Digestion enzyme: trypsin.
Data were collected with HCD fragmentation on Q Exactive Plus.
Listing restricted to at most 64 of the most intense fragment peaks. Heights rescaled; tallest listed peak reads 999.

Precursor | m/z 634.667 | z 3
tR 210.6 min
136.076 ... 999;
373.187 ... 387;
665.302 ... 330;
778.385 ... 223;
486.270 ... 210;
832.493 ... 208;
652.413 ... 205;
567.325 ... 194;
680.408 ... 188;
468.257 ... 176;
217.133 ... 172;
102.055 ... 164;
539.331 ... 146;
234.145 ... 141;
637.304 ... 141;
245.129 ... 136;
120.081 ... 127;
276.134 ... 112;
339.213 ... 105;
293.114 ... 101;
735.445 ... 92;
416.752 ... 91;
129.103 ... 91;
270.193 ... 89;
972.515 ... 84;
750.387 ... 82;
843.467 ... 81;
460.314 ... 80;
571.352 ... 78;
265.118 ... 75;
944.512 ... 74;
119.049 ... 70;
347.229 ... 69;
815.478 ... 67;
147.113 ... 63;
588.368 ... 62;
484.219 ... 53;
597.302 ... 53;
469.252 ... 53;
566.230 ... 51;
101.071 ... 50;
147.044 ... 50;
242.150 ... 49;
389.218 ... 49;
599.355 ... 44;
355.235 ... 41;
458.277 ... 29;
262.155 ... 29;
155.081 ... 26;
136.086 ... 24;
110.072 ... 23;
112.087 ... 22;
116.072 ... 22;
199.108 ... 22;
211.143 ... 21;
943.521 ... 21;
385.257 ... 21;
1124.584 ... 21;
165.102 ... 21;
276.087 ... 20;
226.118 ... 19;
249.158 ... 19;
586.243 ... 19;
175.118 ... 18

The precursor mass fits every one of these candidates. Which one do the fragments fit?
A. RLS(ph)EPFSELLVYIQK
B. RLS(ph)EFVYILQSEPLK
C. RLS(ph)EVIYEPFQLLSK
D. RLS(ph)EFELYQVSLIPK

Choice C, RLS(ph)EVIYEPFQLLSK. Matched b and y ions by option: 3 for A, 3 for B, 13 for C and 3 for D.

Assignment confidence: 0.99
Ion assignments:
immonium Q 101.07
immonium E 102.06
immonium R-NH3 112.09
immonium F 120.08
y1-H2O 129.10
immonium Y 136.08
y1 147.11
int. PF-CO 217.13
y2 234.15
int. QL 242.15
int. PF 245.13
int. YE-CO 265.12
b2 270.19
int. FQ 276.13
int. YE 293.11
b3-H3PO4 339.21
y3 347.23
int. QLL 355.24
int. PFQ 373.19
int. FQL 389.22
y7++ 416.75
y4 460.31
b4-H3PO4 468.26
int. PFQL 486.27
b4 566.23
b5-H3PO4 567.33
y5-NH3 571.35
y5 588.37
int. PFQLL 599.36
a5 637.30
b5 665.30
b6-H3PO4 680.41
y6 735.45
a6 750.39
b6 778.39
y7 832.49
b7-H3PO4 843.47
y8-H2O 943.52
y8-NH3 944.51
b8-H3PO4 972.52
y9 1124.58